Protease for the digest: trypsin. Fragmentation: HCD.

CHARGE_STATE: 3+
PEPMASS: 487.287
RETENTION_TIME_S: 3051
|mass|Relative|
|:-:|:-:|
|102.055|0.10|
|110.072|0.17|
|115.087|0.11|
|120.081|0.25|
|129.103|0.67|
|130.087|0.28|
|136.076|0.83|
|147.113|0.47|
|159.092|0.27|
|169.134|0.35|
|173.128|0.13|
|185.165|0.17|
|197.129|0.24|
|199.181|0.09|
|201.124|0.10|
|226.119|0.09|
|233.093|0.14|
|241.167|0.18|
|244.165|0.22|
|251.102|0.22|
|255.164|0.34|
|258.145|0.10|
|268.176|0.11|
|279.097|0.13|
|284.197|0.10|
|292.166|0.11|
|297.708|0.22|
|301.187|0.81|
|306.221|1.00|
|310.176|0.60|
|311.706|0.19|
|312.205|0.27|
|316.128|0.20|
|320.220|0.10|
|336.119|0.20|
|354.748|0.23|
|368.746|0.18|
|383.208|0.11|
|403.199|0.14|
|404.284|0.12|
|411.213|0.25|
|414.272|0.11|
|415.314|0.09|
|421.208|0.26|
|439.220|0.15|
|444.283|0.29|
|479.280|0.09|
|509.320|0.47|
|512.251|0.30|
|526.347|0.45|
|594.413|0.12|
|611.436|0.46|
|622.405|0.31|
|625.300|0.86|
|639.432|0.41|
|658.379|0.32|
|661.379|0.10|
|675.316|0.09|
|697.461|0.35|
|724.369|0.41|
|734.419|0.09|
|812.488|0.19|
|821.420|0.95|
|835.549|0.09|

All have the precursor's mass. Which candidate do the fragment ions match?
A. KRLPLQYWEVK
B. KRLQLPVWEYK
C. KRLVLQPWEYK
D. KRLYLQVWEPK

B

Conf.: 99%
Explained peaks: y1 at 147.113 | y2 at 310.176 | y3 at 439.220 | y4 at 625.300 | y5 at 724.369 | y6 at 821.420 | y6++ at 411.213 | b4 at 526.347 | b5 at 639.432 | b5++ at 320.220 | b6++ at 368.746 | b7 at 835.549 | y1-H2O at 129.103 | y1-NH3 at 130.087 | y2-H2O at 292.166 | y3-H2O at 421.208 | b2-NH3 at 268.176 | b4-NH3 at 509.320 | b4-NH3++ at 255.164 | b5-NH3 at 622.405 | b5-NH3++ at 311.706 | a5 at 611.436 | int(PV-CO) at 169.134 | int(PV) at 197.129 | int(WE) at 316.128 | int(PVW) at 383.208 | int(PVWE) at 512.251 | int(PVWEY) at 675.316 | Imm-E at 102.055 | Imm-Y at 136.076 | Imm-W at 159.092